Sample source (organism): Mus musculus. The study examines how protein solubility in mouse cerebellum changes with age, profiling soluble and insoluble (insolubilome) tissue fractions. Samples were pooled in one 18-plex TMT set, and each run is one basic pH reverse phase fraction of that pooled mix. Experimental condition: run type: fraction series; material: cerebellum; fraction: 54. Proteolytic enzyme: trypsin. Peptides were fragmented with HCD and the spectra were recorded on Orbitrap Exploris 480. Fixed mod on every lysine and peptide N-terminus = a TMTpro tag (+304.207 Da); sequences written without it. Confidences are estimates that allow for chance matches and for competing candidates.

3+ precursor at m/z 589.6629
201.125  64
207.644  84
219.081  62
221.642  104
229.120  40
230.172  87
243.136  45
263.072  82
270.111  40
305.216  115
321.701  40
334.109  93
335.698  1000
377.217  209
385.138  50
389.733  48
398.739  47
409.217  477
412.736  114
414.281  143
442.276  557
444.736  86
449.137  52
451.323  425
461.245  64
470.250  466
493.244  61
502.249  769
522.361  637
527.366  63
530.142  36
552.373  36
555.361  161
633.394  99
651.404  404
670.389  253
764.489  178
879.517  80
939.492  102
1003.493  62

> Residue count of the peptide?
It has 10 residues.

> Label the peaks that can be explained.
451.32: y1, 522.36: y2, 651.40: y3, 764.49: y4, 879.52: y5, 442.28: b1, 221.64: b1^2+, 555.36: b2, 670.39: b3, 335.70: b3^2+, 409.22: b4^2+, 444.74: b5^2+, 1003.49: b6, 502.25: b6^2+, 633.39: y3-H2O, 939.49: b6-CH4SO, 493.24: b6-H2O^2+, 414.28: a1, 527.37: a2, 201.13: internal LD-CO, 219.08: internal M(+15.99)A, 229.12: internal LD, 243.14: internal LE, 263.07: internal DM(+15.99), 334.11: internal DM(+15.99)A, 449.14: internal DM(+15.99)AD, 305.22: tag ion

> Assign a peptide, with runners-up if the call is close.
HLDM(+15.99)ADLEAK
Match confidence: high, 99%

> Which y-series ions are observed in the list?
y1, y2, y3, y4 and y5.

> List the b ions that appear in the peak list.
b1, b2, b3, b4, b5 and b6.

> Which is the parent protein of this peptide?
2-amino-3-ketobutyrate coenzyme A ligase, mitochondrial (Gcat, O88986), residues 175 to 184.

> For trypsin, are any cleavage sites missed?
Zero.